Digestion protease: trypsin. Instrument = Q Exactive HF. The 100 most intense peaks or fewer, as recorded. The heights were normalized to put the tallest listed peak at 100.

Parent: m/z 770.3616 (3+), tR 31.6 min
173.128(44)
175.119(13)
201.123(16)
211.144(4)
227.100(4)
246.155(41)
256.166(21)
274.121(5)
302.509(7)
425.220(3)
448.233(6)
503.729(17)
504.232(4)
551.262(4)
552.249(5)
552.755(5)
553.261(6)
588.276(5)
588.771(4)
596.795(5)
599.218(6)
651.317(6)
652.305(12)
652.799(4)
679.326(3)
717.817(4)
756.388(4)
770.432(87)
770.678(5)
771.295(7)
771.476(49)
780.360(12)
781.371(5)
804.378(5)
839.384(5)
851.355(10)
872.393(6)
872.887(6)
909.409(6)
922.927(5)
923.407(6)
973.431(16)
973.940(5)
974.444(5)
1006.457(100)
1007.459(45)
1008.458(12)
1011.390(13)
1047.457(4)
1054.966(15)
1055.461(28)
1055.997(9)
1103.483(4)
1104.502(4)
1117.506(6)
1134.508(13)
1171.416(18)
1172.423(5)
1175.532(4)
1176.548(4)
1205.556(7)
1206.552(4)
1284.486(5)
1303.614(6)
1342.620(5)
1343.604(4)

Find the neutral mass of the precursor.
2308.063 Da; that is (m/z − 1.00728) times 3.

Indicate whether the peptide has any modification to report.
Nope.

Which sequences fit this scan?
SLYTTHTYHAQPEESNFQR, secure

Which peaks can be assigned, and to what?
173.128 a2; 175.119 y1; 201.123 b2; 227.100 internal-PE; 503.729 y8²⁺; 504.232 y8²⁺+i; 588.276 b10²⁺; 651.317 y5; 652.305 b11²⁺; 780.360 y6; 804.378 b7; 872.393 y14²⁺; 872.887 y14²⁺+i; 909.409 y7; 922.927 y15²⁺; 973.431 y16²⁺; 973.940 y16²⁺+i; 974.444 y16²⁺+2i; 1006.457 y8; 1007.459 y8+i; 1008.458 y8+2i; 1054.966 y17²⁺; 1055.461 y17²⁺+i; 1104.502 b9; 1117.506 y9-NH3; 1134.508 y9; 1175.532 b10; 1205.556 y10; 1206.552 y10+i; 1303.614 b11; 1342.620 y11

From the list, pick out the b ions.
b2, b7, b9, b10 and b11.

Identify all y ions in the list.
y1, y5, y6, y7, y8, y9, y10, y11, y14, y15, y16 and y17.

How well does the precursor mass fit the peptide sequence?
Since the calculated m/z is 770.3576, the error works out to +5.2 ppm.